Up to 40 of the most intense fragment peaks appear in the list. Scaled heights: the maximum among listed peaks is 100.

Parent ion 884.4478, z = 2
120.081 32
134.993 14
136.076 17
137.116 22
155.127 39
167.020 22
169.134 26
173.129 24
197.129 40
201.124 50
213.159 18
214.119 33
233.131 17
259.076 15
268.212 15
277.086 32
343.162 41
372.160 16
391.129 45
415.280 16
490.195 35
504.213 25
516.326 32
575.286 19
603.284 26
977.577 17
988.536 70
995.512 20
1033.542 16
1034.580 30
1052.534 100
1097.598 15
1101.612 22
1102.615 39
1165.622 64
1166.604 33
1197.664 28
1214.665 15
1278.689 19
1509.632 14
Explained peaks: 155.127 y1 +K[Label:13C(6)15N(2)], 268.212 y2 +L, 415.280 y3 +F, 516.326 y4 +T, 995.512 y9, 1052.534 y10 +G, 1165.622 y11 +I, 214.119 b2 +VN, 343.162 b3 +E, 490.195 b4 +M[Oxidation], 603.284 b5 +I, 137.116 y1-H2O, 575.286 a5, 259.076 int(EM[Oxidation]-H2O), 277.086 int(EM[Oxidation]), 391.129 int(NEM[Oxidation]), 504.213 int(NEM[Oxidation]I), 120.081 imm. F, 136.076 imm. Y
ID: VNEM[Oxidation]IIGGGMAYTFLK[Label:13C(6)15N(2)] (very high)
Formula: C73[13C]6H126N16[15N]2O23S2
Calculated monoisotopic mass: 1766.8827 Da
Bond coverage: 10 of 15
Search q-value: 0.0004
Species: Homo sapiens
Order not shown by the fragments: V1-N2, G8-Y12

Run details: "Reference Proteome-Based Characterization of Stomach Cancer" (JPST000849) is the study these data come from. Origin (species): Homo sapiens. The sample: strain: SNU-1; material: cells; health: stomach cancer; fraction: fraction 7. Enzyme used for proteolysis: trypsin. Tandem mass spectra were obtained on Q Exactive by means of HCD fragmentation.